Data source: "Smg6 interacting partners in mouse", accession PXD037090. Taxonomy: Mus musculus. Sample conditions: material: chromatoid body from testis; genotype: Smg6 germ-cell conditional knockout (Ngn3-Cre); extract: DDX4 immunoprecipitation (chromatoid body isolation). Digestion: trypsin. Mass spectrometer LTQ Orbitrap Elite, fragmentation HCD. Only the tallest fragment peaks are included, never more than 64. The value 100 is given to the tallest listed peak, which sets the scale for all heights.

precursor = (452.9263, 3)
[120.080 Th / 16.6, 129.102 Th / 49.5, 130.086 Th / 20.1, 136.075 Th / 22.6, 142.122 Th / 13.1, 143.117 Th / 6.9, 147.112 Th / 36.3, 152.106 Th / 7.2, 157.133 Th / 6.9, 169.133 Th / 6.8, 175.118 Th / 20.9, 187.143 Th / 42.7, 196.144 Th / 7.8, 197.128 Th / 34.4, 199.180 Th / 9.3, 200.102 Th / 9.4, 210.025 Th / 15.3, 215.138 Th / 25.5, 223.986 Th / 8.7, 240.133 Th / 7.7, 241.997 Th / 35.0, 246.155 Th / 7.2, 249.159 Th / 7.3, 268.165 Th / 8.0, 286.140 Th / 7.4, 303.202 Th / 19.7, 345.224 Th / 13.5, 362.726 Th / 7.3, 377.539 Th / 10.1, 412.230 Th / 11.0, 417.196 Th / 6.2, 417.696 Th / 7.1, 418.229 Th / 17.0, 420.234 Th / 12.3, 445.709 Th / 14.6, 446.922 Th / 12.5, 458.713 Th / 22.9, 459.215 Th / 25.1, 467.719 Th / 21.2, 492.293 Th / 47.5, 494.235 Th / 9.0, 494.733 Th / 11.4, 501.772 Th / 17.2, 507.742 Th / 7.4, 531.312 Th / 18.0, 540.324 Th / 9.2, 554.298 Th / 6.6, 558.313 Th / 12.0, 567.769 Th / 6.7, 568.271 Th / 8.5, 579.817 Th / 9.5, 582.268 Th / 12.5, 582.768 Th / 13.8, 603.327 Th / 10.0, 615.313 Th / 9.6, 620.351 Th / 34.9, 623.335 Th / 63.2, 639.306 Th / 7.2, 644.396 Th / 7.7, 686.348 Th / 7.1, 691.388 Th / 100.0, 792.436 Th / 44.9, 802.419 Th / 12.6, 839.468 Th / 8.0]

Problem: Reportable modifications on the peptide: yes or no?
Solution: No, none.

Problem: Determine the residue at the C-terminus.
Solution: Lysine (K).

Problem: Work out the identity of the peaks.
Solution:
  147.112 y1
  412.230 y3
  540.324 y4
  362.726 y6++
  839.468 y7
  420.234 y7++
  501.772 y8++
  558.313 y9++
  129.102 y1-H2O
  130.086 y1-NH3
  615.313 b5-H2O
  686.348 b6-H2O
  446.922 prec-H2O+++
  136.075 immonium Y

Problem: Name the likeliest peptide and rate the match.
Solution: QLLYDAIKHQK
Certainty: 0.99
Other candidates: nothing close

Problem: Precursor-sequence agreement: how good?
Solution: The theoretical m/z is 452.9260, which gives an error of +0.7 ppm.

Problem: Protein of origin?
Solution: UDP-glucose:glycoprotein glucosyltransferase 1 (Uggt1, Q6P5E4), residues 776 to 786.

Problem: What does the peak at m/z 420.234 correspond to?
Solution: That peak, m/z 420.234, is y7++: the last 7 residues (DAIKHQK), charge 2+.